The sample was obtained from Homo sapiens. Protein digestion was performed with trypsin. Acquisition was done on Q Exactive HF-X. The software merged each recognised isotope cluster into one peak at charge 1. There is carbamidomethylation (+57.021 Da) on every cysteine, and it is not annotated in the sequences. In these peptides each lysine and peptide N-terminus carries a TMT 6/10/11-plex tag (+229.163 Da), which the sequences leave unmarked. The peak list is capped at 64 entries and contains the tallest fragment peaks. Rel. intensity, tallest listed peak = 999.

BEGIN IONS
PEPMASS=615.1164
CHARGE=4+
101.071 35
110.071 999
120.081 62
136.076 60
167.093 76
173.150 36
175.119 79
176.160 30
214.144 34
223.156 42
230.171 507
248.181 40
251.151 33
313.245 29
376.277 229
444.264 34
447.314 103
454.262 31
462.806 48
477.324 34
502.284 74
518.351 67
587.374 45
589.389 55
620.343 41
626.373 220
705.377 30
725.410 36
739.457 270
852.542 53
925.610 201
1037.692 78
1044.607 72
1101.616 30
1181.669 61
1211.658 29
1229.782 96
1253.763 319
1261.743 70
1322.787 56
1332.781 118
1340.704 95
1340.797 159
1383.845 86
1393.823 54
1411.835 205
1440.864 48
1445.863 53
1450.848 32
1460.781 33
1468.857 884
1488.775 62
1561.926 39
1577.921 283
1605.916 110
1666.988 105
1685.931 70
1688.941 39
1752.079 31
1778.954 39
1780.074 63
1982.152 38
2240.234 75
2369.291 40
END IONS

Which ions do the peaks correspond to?
y1	376.277
y3	626.373
y4	739.457
y5	852.542
b2	454.262
b4^2	462.806
b5	1037.692
b7	1253.763
b8	1340.797
b9	1411.835
b10	1468.857
b11	1605.916
y2-H2O^2	223.156
b8-H2O	1322.787
b9-H2O	1393.823
b10-H2O	1450.848
a9	1383.845
a10	1440.864
a11	1577.921
int(HL)	251.151
imm. H	110.071
imm. Y	136.076
cleaved tag	230.171

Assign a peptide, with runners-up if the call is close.
1) SHLKITDSAGHILYSK - secure, 99%